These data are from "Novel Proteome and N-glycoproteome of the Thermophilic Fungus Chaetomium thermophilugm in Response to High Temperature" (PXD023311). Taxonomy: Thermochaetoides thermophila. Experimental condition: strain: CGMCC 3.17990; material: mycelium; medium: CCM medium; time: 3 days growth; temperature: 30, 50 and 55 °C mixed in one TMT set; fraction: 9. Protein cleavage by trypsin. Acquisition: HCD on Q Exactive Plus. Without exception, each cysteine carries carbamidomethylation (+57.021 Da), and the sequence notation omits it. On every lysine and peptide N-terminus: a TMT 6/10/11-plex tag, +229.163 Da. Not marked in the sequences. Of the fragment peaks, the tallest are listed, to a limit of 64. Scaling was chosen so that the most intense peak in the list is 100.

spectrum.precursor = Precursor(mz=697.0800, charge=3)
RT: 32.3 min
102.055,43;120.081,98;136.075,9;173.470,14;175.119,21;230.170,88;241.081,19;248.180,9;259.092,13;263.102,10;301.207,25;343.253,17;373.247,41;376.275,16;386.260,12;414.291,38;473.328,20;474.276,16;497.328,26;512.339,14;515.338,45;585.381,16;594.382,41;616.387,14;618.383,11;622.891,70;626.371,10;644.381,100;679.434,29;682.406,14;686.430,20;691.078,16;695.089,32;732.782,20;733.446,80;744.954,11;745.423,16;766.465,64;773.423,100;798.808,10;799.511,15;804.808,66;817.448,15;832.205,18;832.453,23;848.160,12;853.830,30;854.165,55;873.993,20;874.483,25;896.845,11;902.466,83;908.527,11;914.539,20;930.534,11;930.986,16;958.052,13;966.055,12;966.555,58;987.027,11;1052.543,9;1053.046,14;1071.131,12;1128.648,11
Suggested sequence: LLETLLTESDKNVR
Match probability: 90%
Calculated mass: 2088.2196 Da | Error: -0.7 ppm | Source protein: Importin N-terminal domain-containing protein (CTHT_0048920, G0SB52) | Protein positions: 104-117 | Precursor neutral mass: 2088.218 Da | Residues whose order the peaks leave open: L6-E8, S9-D10, K11-N12
Fragment matches:
102.055,43 imm E;120.081,98 unknown;136.075,9 unknown;173.470,14 unknown;175.119,21 y1;230.170,88 cleaved tag;241.081,19 unknown;248.180,9 unknown;259.092,13 unknown;263.102,10 unknown;301.207,25 unknown;343.253,17 b1;373.247,41 y4²⁺;376.275,16 unknown;386.260,12 unknown;414.291,38 unknown;473.328,20 unknown;474.276,16 y6²⁺;497.328,26 unknown;512.339,14 unknown;515.338,45 unknown;585.381,16 b3;594.382,41 unknown;616.387,14 unknown;618.383,11 unknown;622.891,70 unknown;626.371,10 unknown;644.381,100 unknown;679.434,29 unknown;682.406,14 unknown;686.430,20 b4;691.078,16 parent-H2O³⁺;695.089,32 unknown;732.782,20 unknown;733.446,80 unknown;744.954,11 unknown;745.423,16 unknown;766.465,64 unknown;773.423,100 unknown;798.808,10 unknown;799.511,15 b5;804.808,66 unknown;817.448,15 y12²⁺;832.205,18 unknown;832.453,23 unknown;848.160,12 unknown;853.830,30 unknown;854.165,55 unknown;873.993,20 y13²⁺;874.483,25 unknown;896.845,11 unknown;902.466,83 unknown;908.527,11 b12²⁺;914.539,20 unknown;930.534,11 unknown;930.986,16 unknown;958.052,13 b13²⁺;966.055,12 unknown;966.555,58 unknown;987.027,11 unknown;1052.543,9 unknown;1053.046,14 unknown;1071.131,12 unknown;1128.648,11 unknown